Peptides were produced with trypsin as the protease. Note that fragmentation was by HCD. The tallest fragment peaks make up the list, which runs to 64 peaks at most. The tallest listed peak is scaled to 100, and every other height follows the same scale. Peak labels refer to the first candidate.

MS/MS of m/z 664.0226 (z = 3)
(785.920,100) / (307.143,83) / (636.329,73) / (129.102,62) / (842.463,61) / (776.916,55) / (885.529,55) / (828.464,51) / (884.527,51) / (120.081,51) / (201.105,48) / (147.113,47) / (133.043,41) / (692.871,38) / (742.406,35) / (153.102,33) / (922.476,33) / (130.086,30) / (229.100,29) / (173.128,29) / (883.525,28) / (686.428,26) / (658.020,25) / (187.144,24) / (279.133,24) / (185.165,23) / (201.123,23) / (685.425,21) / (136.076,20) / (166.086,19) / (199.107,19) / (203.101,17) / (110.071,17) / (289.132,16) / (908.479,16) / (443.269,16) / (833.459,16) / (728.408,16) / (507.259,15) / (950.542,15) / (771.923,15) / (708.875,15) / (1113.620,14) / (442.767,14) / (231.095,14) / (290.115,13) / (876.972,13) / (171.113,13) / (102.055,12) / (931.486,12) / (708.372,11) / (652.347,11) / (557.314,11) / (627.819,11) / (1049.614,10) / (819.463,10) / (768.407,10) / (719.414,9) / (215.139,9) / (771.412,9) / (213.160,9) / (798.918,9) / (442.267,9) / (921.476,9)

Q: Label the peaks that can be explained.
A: b13^2 (785.920); y2 (307.143); b10^2 (636.329); y1-18 (129.102); b14^2 (842.463); b13-18^2 (776.916); y1 (147.113); Imm-C(cam) (133.043); b11^2 (692.871); b12^2 (742.406); b15^2 (922.476); y1-17 (130.086); precursor-18^3 (658.020); y2-18 (289.132); b14-18^2 (833.459); y4 (507.259); y2-17 (290.115); Imm-E (102.055); b10-17^2 (627.819); y6 (719.414); y8 (921.476)

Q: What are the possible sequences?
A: {"QIRLC[+57.0215]RELSDLVSIC[+57.0215]K": "99%"}

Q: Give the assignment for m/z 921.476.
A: The ion observed at m/z 921.476 is y8. It represents the last 8 residues (SDLVSICK), charge 1+.

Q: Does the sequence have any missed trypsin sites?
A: The number of missed sites is 2: after R3 and R6.